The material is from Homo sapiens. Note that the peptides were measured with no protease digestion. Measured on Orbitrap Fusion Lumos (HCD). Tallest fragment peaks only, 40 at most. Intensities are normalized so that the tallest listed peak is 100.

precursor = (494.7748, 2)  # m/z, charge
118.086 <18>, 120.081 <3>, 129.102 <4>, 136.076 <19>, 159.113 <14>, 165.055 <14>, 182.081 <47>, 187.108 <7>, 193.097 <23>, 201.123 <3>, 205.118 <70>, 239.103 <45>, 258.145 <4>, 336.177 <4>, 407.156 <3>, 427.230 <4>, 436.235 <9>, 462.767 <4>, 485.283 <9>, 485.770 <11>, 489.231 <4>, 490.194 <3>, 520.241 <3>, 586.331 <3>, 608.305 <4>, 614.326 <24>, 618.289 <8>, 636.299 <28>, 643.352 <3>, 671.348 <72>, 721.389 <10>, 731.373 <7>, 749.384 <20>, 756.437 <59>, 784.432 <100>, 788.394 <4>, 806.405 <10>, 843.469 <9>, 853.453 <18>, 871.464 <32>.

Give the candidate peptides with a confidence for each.
RQSLEGLSV (near certain)

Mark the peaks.
118.086 (y1); 187.108 (y2-H2O); 201.123 (internal SL); 205.118 (y2); 258.145 (internal GLS); 336.177 (b6++); 427.230 (b8-H2O++); 436.235 (b8++); 485.283 (b4); 485.770 (precursor-H2O++); 586.331 (a5); 614.326 (b5); 643.352 (a6); 671.348 (b6); 756.437 (a7); 784.432 (b7); 843.469 (a8); 853.453 (b8-H2O); 871.464 (b8)

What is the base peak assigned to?
m/z 784.432 is assigned as b7, that is, the first 7 residues (RQSLEGL), charge 1+.

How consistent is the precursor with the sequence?
Compared with the calculated m/z (494.7747), the error amounts to +0.1 ppm.

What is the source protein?
Putative lipid scramblase CLPTM1 (CLPTM1, O96005), residues 385 to 393.